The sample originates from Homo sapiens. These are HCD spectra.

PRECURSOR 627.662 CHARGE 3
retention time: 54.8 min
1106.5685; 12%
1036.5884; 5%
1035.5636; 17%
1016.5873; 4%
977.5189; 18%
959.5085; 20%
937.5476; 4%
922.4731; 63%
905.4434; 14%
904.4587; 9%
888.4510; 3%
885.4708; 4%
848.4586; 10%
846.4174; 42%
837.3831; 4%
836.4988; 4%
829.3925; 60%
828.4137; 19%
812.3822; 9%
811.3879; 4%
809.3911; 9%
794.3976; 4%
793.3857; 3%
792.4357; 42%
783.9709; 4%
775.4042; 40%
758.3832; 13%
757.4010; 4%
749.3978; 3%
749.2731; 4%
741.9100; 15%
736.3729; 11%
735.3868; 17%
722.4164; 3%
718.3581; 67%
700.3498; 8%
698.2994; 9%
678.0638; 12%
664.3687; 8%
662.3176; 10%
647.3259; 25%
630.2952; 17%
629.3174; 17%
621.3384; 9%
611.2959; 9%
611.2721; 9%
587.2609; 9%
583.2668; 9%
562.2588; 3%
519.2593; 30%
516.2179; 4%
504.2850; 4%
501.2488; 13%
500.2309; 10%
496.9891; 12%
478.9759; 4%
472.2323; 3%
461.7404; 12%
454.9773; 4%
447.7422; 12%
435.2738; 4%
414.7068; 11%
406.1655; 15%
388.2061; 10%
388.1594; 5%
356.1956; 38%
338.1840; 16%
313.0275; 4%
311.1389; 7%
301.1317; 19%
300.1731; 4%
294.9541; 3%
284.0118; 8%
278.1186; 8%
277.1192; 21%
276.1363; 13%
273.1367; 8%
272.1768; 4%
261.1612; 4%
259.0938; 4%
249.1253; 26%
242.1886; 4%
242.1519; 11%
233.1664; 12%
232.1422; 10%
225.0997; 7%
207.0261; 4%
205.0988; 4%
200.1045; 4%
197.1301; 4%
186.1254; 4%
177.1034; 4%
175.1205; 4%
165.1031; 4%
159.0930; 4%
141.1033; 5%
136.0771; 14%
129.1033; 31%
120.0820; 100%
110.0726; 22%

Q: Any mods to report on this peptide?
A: No reportable modification.

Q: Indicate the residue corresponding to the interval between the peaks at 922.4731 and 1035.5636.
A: The interval measures 113.0905 and matches leucine or isoleucine (L/I), residue mass 113.0841.

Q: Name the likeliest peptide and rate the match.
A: IKEEFQFLQAQYHSL
Est. probability: 99%
Next best: none

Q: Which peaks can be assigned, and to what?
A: H immonium (110.0726) | F immonium (120.0820) | Y immonium (136.0771) | internal QA (200.1045) | internal HS (225.0997) | internal FL-CO (233.1664) | internal LQ (242.1519) | b(2) (242.1886) | internal EF-CO (249.1253) | internal EE (259.0938) | internal FL (261.1612) | internal YH-CO (273.1367) | internal FQ (276.1363) | internal EF (277.1192) | internal YH (301.1317) | y(3)-H2O (338.1840) | y(3) (356.1956) | b(6)++ (388.2061) | internal EEF (406.1655) | y(7)-H2O++ (414.7068) | b(7)++ (461.7404) | internal AQYH (500.2309) | y(4)-H2O (501.2488) | y(4) (519.2593) | y(5)-NH3 (630.2952) | y(5) (647.3259) | y(6)-H2O (700.3498) | y(6) (718.3581) | b(6)-H2O (757.4010) | b(6)-NH3 (758.3832) | b(6) (775.4042) | y(13)-H2O++ (811.3879) | y(7)-H2O (828.4137) | y(7)-NH3 (829.3925) | y(7) (846.4174) | b(7)-H2O (904.4587) | b(7)-NH3 (905.4434) | b(7) (922.4731) | y(8) (959.5085) | b(8) (1035.5636) | y(9) (1106.5685)